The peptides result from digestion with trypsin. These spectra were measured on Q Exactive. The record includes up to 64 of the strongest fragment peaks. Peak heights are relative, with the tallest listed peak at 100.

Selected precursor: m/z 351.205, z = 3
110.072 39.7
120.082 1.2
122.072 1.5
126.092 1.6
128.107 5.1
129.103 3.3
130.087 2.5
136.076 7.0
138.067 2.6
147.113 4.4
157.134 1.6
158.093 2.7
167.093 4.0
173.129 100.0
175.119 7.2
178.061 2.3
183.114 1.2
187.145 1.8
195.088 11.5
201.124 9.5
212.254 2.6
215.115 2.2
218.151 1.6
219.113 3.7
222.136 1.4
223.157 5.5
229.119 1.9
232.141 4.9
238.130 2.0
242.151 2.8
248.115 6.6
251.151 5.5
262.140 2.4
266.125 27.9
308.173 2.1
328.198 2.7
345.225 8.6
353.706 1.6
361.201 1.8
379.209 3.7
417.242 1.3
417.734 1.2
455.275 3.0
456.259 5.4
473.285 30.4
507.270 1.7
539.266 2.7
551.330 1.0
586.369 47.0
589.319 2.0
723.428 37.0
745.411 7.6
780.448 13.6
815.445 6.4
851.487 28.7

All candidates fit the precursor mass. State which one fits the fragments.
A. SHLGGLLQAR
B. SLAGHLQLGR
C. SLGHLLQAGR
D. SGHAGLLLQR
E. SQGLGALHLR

Answer: B
b and y ions matched: 1 for A, 9 for B, 4 for C, 1 for D and 1 for E.

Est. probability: 99%
Fragment ions:
110.072,imm(H)
158.093,y1-17
167.093,int GH-28
173.129,a2
175.119,y1
183.114,b2-18
195.088,int GH
201.124,b2
215.115,y2-17
223.157,int HL-28
232.141,y2
242.151,int LQ
251.151,int HL
266.125,int AGH
308.173,int GHL
328.198,y3-17
345.225,y3
353.706,y6-17(2+)
379.209,int HLQ
417.734,y8-17(2+)
455.275,y4-18
456.259,y4-17
473.285,y4
586.369,y5
723.428,y6
780.448,y7
851.487,y8